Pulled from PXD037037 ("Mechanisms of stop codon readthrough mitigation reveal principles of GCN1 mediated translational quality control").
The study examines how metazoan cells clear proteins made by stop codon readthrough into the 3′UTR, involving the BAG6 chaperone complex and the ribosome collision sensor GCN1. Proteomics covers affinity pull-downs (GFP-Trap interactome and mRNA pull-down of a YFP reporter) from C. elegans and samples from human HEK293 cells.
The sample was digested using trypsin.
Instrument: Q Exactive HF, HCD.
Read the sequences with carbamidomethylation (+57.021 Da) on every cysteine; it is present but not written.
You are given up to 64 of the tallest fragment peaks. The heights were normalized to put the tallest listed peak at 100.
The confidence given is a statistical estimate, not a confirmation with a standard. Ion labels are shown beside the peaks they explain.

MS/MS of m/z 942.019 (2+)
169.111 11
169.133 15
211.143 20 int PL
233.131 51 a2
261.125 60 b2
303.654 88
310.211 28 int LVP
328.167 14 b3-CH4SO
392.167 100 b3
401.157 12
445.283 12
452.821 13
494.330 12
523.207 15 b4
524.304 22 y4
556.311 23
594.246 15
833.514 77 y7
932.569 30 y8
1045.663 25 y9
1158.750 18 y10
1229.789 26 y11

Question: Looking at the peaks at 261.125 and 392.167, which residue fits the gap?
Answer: Taking the difference yields 131.042, in agreement with methionine (M), residue mass 131.040.

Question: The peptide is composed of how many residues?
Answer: Peptide length = 16 residues.

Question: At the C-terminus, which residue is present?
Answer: It is lysine (K).

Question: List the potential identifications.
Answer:
#1 M(+15.99)LMMMALLVPLVYTIK 95%

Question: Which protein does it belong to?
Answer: Cytochrome c1, heme protein, mitochondrial (CYC1, P08574, Homo sapiens), residues 292 to 307.

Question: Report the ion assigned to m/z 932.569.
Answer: Peak m/z 932.569 -> y8: the last 8 residues (VPLVYTIK), charge 1+.

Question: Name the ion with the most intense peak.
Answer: m/z 392.167, ion b3, the first 3 residues (MLM), charge 1+.

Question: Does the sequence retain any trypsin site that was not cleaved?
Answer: No missed cleavages.